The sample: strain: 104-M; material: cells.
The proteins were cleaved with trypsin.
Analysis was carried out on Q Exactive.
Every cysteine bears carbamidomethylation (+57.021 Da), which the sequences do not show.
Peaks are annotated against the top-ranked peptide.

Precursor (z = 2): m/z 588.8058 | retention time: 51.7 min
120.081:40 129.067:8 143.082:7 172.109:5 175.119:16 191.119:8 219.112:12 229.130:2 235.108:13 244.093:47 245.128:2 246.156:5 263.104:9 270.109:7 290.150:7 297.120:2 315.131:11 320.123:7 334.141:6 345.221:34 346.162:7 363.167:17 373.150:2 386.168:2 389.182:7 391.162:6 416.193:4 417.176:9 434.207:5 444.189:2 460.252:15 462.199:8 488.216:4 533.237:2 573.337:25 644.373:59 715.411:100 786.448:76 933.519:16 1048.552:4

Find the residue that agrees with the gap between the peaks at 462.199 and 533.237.
Observed difference: 71.038. Matching residue: alanine (A). Residue mass: 71.037.

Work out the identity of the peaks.
m/z 120.081: imm(F)
m/z 129.067: b2
m/z 143.082: int(AA)
m/z 175.119: y1
m/z 191.119: int(FA-CO)
m/z 219.112: int(FA)
m/z 229.130: y2-NH3
m/z 235.108: int(DF-CO)
m/z 244.093: b3
m/z 246.156: y2
m/z 263.104: int(DF)
m/z 290.150: int(FAA)
m/z 320.123: int(GDF)
m/z 334.141: int(DFA)
m/z 345.221: y3
m/z 363.167: a4
m/z 373.150: b4-H2O
m/z 391.162: b4
m/z 434.207: a5
m/z 444.189: b5-H2O
m/z 460.252: y4
m/z 462.199: b5
m/z 533.237: b6
m/z 573.337: y5
m/z 644.373: y6
m/z 715.411: y7
m/z 786.448: y8
m/z 933.519: y9
m/z 1048.552: y10

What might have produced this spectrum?
AGDFAAALDVAR
Posterior probability: 0.99

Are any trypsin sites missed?
Zero missed sites.

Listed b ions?
b2, b3, b4, b5 and b6.